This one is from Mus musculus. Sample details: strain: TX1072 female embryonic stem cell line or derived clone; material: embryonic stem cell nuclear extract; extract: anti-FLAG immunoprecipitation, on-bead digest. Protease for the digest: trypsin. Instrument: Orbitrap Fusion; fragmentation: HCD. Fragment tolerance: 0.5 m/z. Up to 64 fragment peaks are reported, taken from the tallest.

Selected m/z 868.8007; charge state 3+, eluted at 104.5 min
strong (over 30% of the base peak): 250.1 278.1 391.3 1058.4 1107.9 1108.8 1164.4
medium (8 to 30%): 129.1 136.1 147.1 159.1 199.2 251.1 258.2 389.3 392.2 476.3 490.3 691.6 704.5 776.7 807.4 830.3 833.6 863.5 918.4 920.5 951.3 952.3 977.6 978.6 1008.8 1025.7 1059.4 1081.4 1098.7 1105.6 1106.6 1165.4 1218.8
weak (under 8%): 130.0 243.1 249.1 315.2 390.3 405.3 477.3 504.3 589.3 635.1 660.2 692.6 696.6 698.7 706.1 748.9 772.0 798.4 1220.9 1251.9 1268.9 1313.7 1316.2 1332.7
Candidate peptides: {"NYIVVDEKRAVEELLESLDLEK": 0.99}
Modifications: none | Theoretical neutral mass: 2603.3694 Da | Matched intensity: 57% | Cleavages seen: 8 of 21 | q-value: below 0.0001 | Source protein: Unconventional myosin-XVIIIa (Myo18a, Q9JMH9) | Taxon: Mus musculus | Residues whose order the peaks leave open: N1-Y2, D6-L14, L15-L18, L20-E21
Interpreted peaks:
1107.9	y19++
1164.4	y20++
1058.4	y18++
250.1	a2
278.1	b2
391.3	b3
1008.8	y17++
776.7	y20+++
951.3	y16++ or b16++
136.1	Imm-Y
129.1	y1-H2O
147.1	y1
833.6	y7 or b7
830.3	b14++
1098.7	y19-H2O++
392.2	b3 13C
490.3	b4
258.2	y2-H2O
704.5	y6 or b6
389.3	y3
504.3	y4
1220.9	b21-H2O++
589.3	b5